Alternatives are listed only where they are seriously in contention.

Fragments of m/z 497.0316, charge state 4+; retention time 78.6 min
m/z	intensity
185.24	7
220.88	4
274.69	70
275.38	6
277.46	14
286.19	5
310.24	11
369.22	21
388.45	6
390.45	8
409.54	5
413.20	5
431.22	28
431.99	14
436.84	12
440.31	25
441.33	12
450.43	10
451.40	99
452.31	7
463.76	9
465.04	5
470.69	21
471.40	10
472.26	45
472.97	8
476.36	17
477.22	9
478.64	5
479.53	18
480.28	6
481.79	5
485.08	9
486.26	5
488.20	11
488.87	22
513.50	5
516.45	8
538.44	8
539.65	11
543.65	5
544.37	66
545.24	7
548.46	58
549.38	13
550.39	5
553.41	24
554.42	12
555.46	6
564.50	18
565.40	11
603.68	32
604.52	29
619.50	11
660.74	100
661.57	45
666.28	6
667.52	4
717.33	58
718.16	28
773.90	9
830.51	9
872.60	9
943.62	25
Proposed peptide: [TMTpro]-ARVDEAMELIIAHGR
P(correct): 98%
Chemical formula: C79[13C]7H146N24[15N]2O25S; Monoisotopic mass: 1984.0849 Da; Precursor error: +6.2 ppm; Explained intensity: 27%; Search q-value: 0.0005; Taxon: Homo sapiens; Measured neutral mass: 1984.097 Da; Residues the ladder does not order: A1-M7, H13-R15
Ions assigned:
m/z 185.24: y3^2
m/z 220.88: y4^2
m/z 277.46: y5^2
m/z 369.22: y3
m/z 390.45: y7^2
m/z 440.31: y4
m/z 539.65: b7^2
m/z 553.41: y5
m/z 603.68: b8^2 or a3
m/z 660.74: b9^2
m/z 666.28: y6
m/z 717.33: b10^2
m/z 773.90: b11^2

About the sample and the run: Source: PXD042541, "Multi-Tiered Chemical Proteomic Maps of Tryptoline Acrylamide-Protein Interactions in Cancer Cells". Organism: Homo sapiens. Conditions of this sample: strain: Ramos; material: cells. Enzymatic digestion was performed using trypsin. Acquired with CID fragmentation. Low-resolution MS/MS; allow 0.5 m/z on fragment masses.